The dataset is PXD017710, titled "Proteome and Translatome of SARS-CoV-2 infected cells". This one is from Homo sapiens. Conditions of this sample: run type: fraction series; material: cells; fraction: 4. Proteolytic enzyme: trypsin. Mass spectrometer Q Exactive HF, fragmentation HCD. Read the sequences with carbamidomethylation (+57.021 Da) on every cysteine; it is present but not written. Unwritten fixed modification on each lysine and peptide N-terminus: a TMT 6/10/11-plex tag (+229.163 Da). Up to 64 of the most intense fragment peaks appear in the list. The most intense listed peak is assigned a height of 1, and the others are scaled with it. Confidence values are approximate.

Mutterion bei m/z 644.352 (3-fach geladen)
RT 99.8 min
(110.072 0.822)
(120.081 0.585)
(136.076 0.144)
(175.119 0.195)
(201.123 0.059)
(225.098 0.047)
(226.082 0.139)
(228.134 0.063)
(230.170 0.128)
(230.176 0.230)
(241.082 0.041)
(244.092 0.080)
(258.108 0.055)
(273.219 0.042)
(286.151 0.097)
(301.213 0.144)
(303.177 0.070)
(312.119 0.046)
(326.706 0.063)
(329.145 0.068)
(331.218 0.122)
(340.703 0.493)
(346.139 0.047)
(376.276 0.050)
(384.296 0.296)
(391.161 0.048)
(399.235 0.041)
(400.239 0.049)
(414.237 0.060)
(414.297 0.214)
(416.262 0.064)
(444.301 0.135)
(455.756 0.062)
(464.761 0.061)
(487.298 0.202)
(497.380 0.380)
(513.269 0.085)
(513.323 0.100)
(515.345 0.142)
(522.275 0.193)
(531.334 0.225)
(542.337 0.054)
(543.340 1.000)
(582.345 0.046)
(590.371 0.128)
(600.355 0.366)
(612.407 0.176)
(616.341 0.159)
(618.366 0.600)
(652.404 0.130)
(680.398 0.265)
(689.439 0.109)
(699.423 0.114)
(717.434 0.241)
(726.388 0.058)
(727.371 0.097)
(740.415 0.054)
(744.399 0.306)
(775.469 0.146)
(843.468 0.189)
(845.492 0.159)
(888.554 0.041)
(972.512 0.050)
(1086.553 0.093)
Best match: TLSSVQNEVQEALQR
Chance of being right: 99%
Alternatives: none
Modifications: only the fixed ones | Calculated monoisotopic mass: 1930.0323 Da | Backbone bonds with an ion: 14 of 14 | Protein match: Nucleoprotein TPR (TPR, P12270) | Protein positions: 1039-1053 | Protein's organism: Homo sapiens
Peak identities:
| m/z | ion |
|---|---|
| 175.119 | y(1) |
| 303.177 | y(2) |
| 416.262 | y(3) |
| 487.298 | y(4) |
| 616.341 | y(5) |
| 744.399 | y(6) |
| 843.468 | y(7) |
| 972.512 | y(8) |
| 1086.553 | y(9) |
| 331.218 | b(1) |
| 444.301 | b(2) |
| 531.334 | b(3) |
| 618.366 | b(4) |
| 717.434 | b(5) |
| 845.492 | b(6) |
| 286.151 | y(2)-NH3 |
| 399.235 | y(3)-NH3 |
| 726.388 | y(6)-H2O |
| 727.371 | y(6)-NH3 |
| 513.323 | b(3)-H2O |
| 600.355 | b(4)-H2O |
| 699.423 | b(5)-H2O |
| 590.371 | a(4) |
| 689.439 | a(5) |
| 329.145 | internal QEA |
| 230.170 | whole tag |